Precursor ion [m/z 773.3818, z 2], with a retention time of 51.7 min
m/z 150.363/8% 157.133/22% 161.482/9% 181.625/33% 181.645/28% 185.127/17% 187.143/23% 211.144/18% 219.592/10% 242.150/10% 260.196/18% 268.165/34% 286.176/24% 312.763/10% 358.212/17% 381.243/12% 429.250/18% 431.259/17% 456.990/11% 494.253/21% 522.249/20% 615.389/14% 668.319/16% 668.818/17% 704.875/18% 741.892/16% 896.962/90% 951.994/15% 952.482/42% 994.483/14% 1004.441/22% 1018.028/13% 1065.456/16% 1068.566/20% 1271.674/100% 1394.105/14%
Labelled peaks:
mz,ion
260.20,y2
1004.44,y8
668.32,y11(2+)
211.14,b2
358.21,b3
429.25,b4
668.82,y11(2+) M+1
Match: PLFAIHDM(+15.99)TEDLK [0.70] / another sequence or form [0.30]
Observed mass: 1544.749 Da

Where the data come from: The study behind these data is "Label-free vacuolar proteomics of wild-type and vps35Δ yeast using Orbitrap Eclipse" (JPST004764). The sample is from Saccharomyces cerevisiae. Conditions of this sample: strain: BY4741; material: isolated vacuoles; genotype: wild type; time: stationary phase. Enzyme used for proteolysis: trypsin. The peptide ions were fragmented by HCD; the mass spectrometer was Orbitrap Eclipse.